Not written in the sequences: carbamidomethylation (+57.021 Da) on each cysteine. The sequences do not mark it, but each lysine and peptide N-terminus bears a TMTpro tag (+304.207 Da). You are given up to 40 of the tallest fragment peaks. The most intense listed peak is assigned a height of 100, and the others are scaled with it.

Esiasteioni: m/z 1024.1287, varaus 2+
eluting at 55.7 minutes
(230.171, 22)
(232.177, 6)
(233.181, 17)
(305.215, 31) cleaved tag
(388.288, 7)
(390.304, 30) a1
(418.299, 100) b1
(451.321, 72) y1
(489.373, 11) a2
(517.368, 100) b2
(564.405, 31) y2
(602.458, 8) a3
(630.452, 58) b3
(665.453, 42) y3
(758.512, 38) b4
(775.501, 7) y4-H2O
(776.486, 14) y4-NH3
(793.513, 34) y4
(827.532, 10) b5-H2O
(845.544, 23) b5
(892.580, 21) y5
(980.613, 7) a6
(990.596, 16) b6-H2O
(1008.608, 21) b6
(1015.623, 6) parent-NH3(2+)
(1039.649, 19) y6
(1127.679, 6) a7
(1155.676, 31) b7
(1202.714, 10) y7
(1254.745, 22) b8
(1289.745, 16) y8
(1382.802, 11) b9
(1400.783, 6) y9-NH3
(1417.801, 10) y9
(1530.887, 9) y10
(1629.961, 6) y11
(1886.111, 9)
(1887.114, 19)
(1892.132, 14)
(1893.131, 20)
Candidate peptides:
- LVIQSYFVQTLK - 99%
Modified residues: only the fixed ones
Calculated mass: 2046.2374 Da
Precursor error: +2.6 ppm
Intensity explained: 88%
Bond coverage: 11 of 11
Protein: Intraflagellar transport protein 25 homolog (IFT25, Q9Y547)
Residues: 62-73

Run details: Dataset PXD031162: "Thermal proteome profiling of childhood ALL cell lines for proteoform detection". The sample derives from Homo sapiens. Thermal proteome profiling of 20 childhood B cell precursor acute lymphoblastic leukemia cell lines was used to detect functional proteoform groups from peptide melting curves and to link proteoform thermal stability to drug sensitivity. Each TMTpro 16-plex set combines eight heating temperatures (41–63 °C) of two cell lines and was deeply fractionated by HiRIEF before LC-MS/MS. Conditions of this sample: material: cells; health: childhood B cell precursor acute lymphoblastic leukemia; extract: soluble protein after heat treatment; fraction: 56. Cleaved with trypsin. The instrument was Q Exactive HF, and the fragmentation method was HCD.